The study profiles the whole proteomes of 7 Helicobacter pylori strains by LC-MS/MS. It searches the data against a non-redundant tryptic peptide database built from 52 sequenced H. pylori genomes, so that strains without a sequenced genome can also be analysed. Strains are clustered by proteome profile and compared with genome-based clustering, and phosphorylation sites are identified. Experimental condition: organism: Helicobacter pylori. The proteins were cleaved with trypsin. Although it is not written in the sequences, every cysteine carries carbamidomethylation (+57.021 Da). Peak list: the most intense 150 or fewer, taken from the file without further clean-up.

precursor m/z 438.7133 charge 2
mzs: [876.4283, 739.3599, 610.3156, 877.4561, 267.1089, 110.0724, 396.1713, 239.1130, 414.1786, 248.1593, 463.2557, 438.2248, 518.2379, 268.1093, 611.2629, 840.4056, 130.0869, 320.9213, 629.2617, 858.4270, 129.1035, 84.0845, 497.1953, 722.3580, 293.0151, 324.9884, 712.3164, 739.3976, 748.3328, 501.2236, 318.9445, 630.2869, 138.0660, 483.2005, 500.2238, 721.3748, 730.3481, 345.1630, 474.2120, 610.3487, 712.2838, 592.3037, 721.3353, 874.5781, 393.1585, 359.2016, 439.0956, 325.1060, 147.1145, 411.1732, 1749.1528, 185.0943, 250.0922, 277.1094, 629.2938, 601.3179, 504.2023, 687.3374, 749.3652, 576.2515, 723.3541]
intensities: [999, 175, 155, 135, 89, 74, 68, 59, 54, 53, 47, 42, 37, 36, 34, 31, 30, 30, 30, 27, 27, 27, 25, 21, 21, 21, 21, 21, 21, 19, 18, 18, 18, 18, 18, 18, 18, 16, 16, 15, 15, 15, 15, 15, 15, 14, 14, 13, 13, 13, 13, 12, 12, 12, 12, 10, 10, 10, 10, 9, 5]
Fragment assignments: 147.11 y1+ +K; 248.16 y2+ +T; 463.26 y4+ +SQ; 610.32 y5+ +F; 739.36 y6+ +E; 267.11 b2+ +HE; 414.18 b3+ +F; 629.26 b5+ +SQ; 129.10 y1-H2O+; 130.09 y1-NH3+; 592.30 y5-H2O+; 396.17 b3-H2O+; 483.20 b4-H2O+; 611.26 b5-H2O+; 712.32 b6-H2O+; 239.11 a2+; 110.07 imm H; 268.11 b2+ iso1
Best match: HEFSQTK
ID confidence: 0.99
Could also be: none
Calculated mass: 875.4137 Da; Precursor mass error: -1.9 ppm; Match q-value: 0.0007; Measured neutral mass: 875.412 Da